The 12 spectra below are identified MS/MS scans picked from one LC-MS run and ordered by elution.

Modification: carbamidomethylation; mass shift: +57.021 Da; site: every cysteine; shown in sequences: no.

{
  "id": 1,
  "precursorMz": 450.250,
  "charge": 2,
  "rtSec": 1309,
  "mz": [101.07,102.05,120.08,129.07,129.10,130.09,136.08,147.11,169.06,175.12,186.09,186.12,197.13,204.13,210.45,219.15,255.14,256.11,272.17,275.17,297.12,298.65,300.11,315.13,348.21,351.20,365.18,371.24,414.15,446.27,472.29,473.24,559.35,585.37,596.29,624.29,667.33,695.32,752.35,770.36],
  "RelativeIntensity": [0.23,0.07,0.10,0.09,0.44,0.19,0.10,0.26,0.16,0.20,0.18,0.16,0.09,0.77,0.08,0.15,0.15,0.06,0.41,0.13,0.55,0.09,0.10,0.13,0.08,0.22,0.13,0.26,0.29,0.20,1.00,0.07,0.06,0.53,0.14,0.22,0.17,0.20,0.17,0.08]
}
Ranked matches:
1) EGQITVPR (confidence 0.99)
Elemental formula: C38H66N12O13; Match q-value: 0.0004
Labelled peaks: 101.07 is Imm-Q, 102.05 is a(1), 169.06 is b(2)-H2O, 175.12 is y(1), 186.09 is GQ internal, 197.13 is VP internal, 255.14 is y(2)-NH3, 272.17 is y(2), 297.12 is b(3)-H2O, 315.13 is b(3), 348.21 is y(6)-H2O++, 371.24 is y(3), 472.29 is y(4), 585.37 is y(5)

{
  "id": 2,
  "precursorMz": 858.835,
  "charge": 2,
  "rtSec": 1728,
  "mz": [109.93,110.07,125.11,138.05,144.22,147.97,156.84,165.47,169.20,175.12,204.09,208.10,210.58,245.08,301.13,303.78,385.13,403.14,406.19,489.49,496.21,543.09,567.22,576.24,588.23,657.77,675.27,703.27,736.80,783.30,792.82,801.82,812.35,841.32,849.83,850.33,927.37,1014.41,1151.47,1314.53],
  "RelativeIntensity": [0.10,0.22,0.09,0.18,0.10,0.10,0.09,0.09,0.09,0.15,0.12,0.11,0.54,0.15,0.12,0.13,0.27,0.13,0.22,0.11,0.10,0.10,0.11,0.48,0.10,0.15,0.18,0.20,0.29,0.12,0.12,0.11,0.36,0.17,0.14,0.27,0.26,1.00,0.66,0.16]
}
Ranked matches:
1) DEGTYHSDCFVCAR (confidence 0.99)
Elemental formula: C70H101N21O26S2; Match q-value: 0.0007
Labelled peaks: 110.07 is Imm-H, 175.12 is y(1), 245.08 is b(2), 301.13 is YH internal, 385.13 is b(4)-H2O, 403.14 is b(4), 406.19 is y(3), 567.22 is y(9)-H2O++, 576.24 is y(9)++, 657.77 is y(10)++, 675.27 is a(6), 703.27 is b(6), 736.80 is y(12)++, 792.82 is y(13)-NH3++, 812.35 is y(6), 849.83 is p-H2O++, 850.33 is p-NH3++, 927.37 is y(7), 1014.41 is y(8), 1151.47 is y(9), 1314.53 is y(10)

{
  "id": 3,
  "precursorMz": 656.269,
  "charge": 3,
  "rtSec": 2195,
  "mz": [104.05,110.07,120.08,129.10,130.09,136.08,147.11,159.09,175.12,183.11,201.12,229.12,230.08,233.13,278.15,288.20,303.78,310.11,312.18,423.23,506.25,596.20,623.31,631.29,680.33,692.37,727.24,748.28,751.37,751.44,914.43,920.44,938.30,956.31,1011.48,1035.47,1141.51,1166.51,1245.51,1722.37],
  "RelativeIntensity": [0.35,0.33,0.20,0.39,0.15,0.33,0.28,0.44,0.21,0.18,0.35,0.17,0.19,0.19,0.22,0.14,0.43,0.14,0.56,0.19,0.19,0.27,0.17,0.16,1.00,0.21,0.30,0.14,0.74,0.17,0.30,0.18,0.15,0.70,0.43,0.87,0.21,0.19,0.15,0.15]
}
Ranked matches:
1) DGHGGGDMNDPYAGAEFTR (confidence 0.99)
Elemental formula: C81H115N25O31S; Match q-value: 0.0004
Labelled peaks: 104.05 is Imm-M, 110.07 is Imm-H, 120.08 is Imm-F, 136.08 is Imm-Y, 175.12 is y(1), 230.08 is ND internal, 310.11 is b(3), 423.23 is y(3), 506.25 is y(9)++, 596.20 is b(7), 623.31 is y(5), 680.33 is y(6), 727.24 is b(8), 751.37 is y(7), 914.43 is y(8), 938.30 is b(10)-H2O, 956.31 is b(10), 1011.48 is y(9)

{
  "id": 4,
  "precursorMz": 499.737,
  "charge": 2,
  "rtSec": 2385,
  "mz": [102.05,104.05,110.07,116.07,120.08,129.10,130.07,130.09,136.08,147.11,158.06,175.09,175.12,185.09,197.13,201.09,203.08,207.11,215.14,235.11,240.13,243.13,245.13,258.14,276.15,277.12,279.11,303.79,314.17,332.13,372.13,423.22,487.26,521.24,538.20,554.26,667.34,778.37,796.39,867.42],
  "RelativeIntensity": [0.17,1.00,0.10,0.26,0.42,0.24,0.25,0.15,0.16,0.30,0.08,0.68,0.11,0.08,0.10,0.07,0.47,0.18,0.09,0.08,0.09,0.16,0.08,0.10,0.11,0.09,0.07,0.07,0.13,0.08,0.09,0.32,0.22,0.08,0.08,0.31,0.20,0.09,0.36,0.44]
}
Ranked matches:
1) MAEIMFEK (confidence 0.99)
Elemental formula: C44H71N9O13S2; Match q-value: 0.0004
Labelled peaks: 102.05 is Imm-E, 104.05 is Imm-M, 120.08 is Imm-F, 129.10 is y(1)-H2O, 130.09 is y(1)-NH3, 147.11 is y(1), 175.09 is a(2), 201.09 is AE internal, 203.08 is b(2), 215.14 is EI-CO internal, 243.13 is EI internal, 245.13 is IM internal, 258.14 is y(2)-H2O, 276.15 is y(2), 277.12 is FE internal, 279.11 is MF internal, 314.17 is AEI internal, 332.13 is b(3), 423.22 is y(3), 521.24 is EIMF internal, 554.26 is y(4), 667.34 is y(5), 778.37 is y(6)-H2O, 796.39 is y(6), 867.42 is y(7)

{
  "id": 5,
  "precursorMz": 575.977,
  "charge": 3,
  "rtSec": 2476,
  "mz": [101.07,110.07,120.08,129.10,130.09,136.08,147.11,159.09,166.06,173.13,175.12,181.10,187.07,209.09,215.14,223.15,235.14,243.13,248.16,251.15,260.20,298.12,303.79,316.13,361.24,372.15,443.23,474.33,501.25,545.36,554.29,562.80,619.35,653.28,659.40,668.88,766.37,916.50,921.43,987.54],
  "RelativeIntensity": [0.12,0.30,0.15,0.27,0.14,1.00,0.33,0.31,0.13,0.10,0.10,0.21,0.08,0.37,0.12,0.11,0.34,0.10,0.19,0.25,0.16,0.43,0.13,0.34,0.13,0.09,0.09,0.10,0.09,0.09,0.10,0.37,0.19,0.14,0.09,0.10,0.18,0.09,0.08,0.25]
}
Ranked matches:
1) EPYVIHAEQNALLTK (confidence 0.99)
Elemental formula: C78H124N20O24; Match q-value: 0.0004
Labelled peaks: 101.07 is Imm-Q, 110.07 is Imm-H, 129.10 is y(1)-H2O, 130.09 is y(1)-NH3, 136.08 is Imm-Y, 147.11 is y(1), 209.09 is b(2)-H2O, 215.14 is LT internal, 223.15 is IH-CO internal, 248.16 is y(2), 251.15 is IH internal, 361.24 is y(3), 372.15 is b(3)-H2O, 474.33 is y(4), 545.36 is y(5), 554.29 is y(10)-NH3++, 562.80 is y(10)++, 619.35 is y(11)++, 659.40 is y(6), 668.88 is y(12)++, 916.50 is y(8), 921.43 is b(8)-H2O, 987.54 is y(9)

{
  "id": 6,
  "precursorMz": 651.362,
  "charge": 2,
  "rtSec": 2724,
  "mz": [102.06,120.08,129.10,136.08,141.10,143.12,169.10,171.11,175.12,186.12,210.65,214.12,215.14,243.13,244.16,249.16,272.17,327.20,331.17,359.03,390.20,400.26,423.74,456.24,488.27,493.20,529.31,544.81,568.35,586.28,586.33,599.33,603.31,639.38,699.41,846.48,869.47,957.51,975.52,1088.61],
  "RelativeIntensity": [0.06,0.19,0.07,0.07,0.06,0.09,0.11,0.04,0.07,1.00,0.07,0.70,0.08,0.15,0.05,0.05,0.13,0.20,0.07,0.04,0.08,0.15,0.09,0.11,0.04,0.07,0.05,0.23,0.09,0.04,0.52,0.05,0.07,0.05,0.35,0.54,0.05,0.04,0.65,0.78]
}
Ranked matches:
1) NVLEFLGEKPR (confidence 0.99)
Elemental formula: C59H96N16O17; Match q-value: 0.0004
Labelled peaks: 102.06 is Imm-E, 120.08 is Imm-F, 143.12 is LG-CO internal, 171.11 is LG internal, 175.12 is y(1), 186.12 is a(2), 214.12 is b(2), 215.14 is LE-CO internal, 243.13 is LE internal, 272.17 is y(2), 327.20 is b(3), 390.20 is LEF internal, 400.26 is y(3), 423.74 is y(7)++, 456.24 is b(4), 488.27 is y(8)++, 529.31 is y(4), 544.81 is y(9)++, 586.28 is b(5)-NH3, 586.33 is y(5), 603.31 is b(5), 699.41 is y(6), 846.48 is y(7), 957.51 is y(8)-H2O, 975.52 is y(8), 1088.61 is y(9)

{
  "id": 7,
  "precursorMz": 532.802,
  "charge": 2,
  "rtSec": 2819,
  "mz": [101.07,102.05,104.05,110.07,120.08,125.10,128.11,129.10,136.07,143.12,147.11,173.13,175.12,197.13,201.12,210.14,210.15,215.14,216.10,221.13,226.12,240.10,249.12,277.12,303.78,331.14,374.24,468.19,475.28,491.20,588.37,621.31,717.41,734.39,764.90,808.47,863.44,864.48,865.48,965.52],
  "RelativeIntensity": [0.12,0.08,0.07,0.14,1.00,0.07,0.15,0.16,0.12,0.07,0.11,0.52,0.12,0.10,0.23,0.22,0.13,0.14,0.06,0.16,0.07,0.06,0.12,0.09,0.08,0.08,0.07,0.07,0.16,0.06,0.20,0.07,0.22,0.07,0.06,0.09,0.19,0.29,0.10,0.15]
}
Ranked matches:
1) ISFELTNIK (confidence 0.99)
Elemental formula: C49H81N11O15; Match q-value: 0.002
Labelled peaks: 102.05 is Imm-E, 120.08 is Imm-F, 129.10 is y(1)-H2O, 147.11 is y(1), 173.13 is a(2), 197.13 is LT-H2O internal, 201.12 is b(2), 215.14 is LT internal, 216.10 is TN internal, 249.12 is FE-CO internal, 277.12 is FE internal, 374.24 is y(3), 475.28 is y(4), 588.37 is y(5), 717.41 is y(6), 864.48 is y(7)

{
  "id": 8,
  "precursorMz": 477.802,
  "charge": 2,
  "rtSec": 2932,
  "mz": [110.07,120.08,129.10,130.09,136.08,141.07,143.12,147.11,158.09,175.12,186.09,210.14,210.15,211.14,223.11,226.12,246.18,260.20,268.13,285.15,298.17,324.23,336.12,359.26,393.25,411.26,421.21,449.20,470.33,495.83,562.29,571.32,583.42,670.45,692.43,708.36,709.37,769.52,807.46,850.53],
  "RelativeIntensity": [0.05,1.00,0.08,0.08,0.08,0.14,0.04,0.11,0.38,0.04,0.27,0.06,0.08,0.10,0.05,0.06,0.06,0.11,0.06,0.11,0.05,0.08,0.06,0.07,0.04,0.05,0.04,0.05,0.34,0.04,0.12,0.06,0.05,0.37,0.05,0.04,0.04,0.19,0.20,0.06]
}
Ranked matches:
1) NAVSLPLLK (confidence 0.99)
Elemental formula: C44H79N11O12; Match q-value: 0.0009
Labelled peaks: 129.10 is y(1)-H2O, 130.09 is y(1)-NH3, 147.11 is y(1), 158.09 is a(2), 186.09 is b(2), 211.14 is LP internal, 260.20 is y(2), 268.13 is b(3)-NH3, 285.15 is b(3), 298.17 is SLP internal, 324.23 is LPL internal, 411.26 is SLPL internal, 470.33 is y(4), 583.42 is y(5), 670.45 is y(6), 769.52 is y(7)

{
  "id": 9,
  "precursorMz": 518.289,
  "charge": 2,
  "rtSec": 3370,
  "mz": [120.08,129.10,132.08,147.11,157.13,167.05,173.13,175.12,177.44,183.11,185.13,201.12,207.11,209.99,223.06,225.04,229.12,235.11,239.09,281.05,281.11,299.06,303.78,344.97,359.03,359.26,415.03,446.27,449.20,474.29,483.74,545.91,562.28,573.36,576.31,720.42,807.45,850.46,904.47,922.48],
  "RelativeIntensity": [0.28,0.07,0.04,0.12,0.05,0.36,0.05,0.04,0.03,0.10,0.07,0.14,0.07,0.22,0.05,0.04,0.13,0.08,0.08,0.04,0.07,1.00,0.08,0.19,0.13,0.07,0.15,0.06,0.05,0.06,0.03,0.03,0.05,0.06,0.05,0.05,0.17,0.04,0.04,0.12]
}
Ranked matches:
1) LDSFVDLVK (confidence 0.99)
Elemental formula: C48H78N10O15; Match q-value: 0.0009
Labelled peaks: 120.08 is Imm-F, 129.10 is y(1)-H2O, 147.11 is y(1), 201.12 is a(2), 229.12 is b(2), 359.26 is y(3), 449.20 is DSFV internal, 474.29 is y(4), 562.28 is b(5), 573.36 is y(5), 720.42 is y(6), 807.45 is y(7), 904.47 is y(8)-H2O, 922.48 is y(8)

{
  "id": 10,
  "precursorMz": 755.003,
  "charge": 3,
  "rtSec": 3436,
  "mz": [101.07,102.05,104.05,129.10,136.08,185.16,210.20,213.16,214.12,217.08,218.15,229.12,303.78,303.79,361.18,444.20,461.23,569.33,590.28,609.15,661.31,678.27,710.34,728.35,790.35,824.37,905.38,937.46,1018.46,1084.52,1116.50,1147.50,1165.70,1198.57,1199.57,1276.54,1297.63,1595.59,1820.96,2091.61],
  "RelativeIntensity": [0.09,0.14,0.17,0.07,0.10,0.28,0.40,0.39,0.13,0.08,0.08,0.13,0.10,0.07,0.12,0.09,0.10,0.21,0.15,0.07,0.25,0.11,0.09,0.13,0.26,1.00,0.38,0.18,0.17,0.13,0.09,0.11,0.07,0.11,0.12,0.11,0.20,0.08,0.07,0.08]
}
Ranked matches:
1) LDGQVNTMQEELDEAENEAK (confidence 0.99)
Elemental formula: C91H147N25O40S; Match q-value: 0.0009
Labelled peaks: 101.07 is Imm-Q, 102.05 is Imm-E, 104.05 is Imm-M, 129.10 is y(1)-H2O, 218.15 is y(2), 229.12 is b(2), 444.20 is y(4)-NH3, 461.23 is y(4), 590.28 is y(5), 661.31 is y(6), 710.34 is b(7)-H2O, 728.35 is b(7), 790.35 is y(7), 905.38 is y(8), 1018.46 is y(9), 1116.50 is b(10), 1147.50 is y(10), 1276.54 is y(11)

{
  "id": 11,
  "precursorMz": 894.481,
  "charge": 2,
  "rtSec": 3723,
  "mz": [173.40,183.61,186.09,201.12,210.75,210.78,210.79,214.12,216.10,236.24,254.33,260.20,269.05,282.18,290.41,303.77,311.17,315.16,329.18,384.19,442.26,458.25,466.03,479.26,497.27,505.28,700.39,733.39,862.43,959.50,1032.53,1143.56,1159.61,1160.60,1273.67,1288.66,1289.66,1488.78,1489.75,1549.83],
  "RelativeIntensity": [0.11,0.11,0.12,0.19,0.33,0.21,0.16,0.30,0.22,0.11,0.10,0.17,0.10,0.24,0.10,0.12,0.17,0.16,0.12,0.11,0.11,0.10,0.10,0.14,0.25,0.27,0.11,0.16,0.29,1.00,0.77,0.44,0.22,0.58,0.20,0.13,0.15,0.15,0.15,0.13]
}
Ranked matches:
1) LSVNTIQGIEEVNMIK (confidence 0.99)
Elemental formula: C77H134N20O26S; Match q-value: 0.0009
Labelled peaks: 186.09 is QG internal, 201.12 is b(2), 214.12 is VN internal, 216.10 is NT internal, 260.20 is y(2), 282.18 is b(3)-H2O, 311.17 is NTI-H2O internal, 315.16 is VNT internal, 329.18 is NTI internal, 479.26 is y(8)-H2O++, 497.27 is b(5)-H2O, 505.28 is y(4), 733.39 is y(6), 862.43 is y(7), 1032.53 is y(9), 1143.56 is y(10)-NH3, 1160.60 is y(10), 1273.67 is y(11), 1488.78 is y(13)

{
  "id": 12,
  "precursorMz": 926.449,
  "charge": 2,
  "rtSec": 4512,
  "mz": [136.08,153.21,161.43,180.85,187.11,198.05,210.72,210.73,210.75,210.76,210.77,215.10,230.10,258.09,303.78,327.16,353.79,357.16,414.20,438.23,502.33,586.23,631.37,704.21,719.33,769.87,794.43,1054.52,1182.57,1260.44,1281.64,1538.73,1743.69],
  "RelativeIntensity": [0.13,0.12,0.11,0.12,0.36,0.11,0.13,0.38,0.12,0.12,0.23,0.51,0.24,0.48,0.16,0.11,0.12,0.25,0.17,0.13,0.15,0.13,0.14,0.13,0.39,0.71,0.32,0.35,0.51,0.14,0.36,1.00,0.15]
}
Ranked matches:
1) DVVPCVQEMYETILR (confidence 0.99)
Elemental formula: C80H130N20O26S2; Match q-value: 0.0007
Labelled peaks: 136.08 is Imm-Y, 187.11 is a(2), 215.10 is b(2), 230.10 is PC-CO internal, 258.09 is PC internal, 357.16 is VPC internal, 502.33 is y(4), 631.37 is y(5), 769.87 is y(12)++, 794.43 is y(6), 1054.52 is y(8), 1182.57 is y(9), 1281.64 is y(10), 1538.73 is y(12)

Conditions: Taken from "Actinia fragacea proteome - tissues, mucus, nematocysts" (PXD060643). The sample analysed here came from Actinia fragacea. Sample details: extract: SDT buffer protein extract, trypsin digest. Proteins were digested with trypsin. The instrument in this experiment was Q Exactive HF; ions were fragmented by HCD.